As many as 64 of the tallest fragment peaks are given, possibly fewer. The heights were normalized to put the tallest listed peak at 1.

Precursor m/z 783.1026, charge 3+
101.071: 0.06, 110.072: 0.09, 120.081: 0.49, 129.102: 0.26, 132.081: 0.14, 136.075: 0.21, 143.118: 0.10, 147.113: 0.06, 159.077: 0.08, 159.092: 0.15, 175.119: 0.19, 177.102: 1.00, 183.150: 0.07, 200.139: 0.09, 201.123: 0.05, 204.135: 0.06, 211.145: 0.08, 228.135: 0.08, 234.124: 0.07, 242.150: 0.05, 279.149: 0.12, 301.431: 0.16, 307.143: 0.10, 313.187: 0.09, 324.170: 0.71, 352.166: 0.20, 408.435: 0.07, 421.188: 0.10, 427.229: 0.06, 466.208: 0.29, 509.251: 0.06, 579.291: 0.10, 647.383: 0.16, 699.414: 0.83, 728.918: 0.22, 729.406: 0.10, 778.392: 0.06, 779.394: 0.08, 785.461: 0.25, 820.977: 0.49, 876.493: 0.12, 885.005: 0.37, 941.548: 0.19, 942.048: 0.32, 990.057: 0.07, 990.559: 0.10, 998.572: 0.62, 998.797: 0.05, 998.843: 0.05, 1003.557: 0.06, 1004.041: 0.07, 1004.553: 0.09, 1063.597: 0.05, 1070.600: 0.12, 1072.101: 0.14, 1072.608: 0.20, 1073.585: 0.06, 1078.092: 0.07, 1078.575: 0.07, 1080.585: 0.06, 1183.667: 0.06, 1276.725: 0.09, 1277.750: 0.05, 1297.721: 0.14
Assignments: 175.119 (y1 +R); 699.414 (y6); 647.383 (y11²⁺); 728.918 (y12²⁺ +Y); 785.461 (y13²⁺ +L); 820.977 (y14²⁺ +A); 885.005 (y15²⁺ +Q); 941.548 (y16²⁺ +L); 998.572 (y17²⁺ +N); 1072.101 (y18²⁺ +F); 352.166 (b2 +[Carbamidomethyl]-FF); 466.208 (b3 +N); 579.291 (b4 +L); 778.392 (b6 +QA); 1276.725 (y11-NH3); 876.493 (y15-NH3²⁺); 990.057 (y17-NH3²⁺); 1063.597 (y18-NH3²⁺); 1078.092 (b18-H2O²⁺); 1078.575 (b18-NH3²⁺); 177.102 (a1); 324.170 (a2); 183.150 (int(PL-CO)); 200.139 (int(NL-CO)); 201.123 (int(SL)); 211.145 (int(PL)); 228.135 (int(NL)); 242.150 (int(LQ)); 313.187 (int(LQA)); 427.229 (int(NLQA)); 101.071 (immonium Q); 120.081 (immonium F); 136.075 (immonium Y); 942.048 (y16²⁺ iso1); 990.559 (y17-NH3²⁺ iso1); 1072.608 (y18²⁺ iso1)
Interpretation: [Carbamidomethyl]-FFNLQALYPLLRDPSLNLR
Confidence: more likely than not, 80%
Competing matches: nothing close
Measured neutral mass: 2346.286 Da

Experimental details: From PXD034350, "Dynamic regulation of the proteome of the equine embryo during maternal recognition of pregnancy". The specimen is from Equus caballus. Experimental condition: material: embryo (conceptus). For digestion, trypsin was used. Spectra from Q Exactive HF, fragmentation method HCD.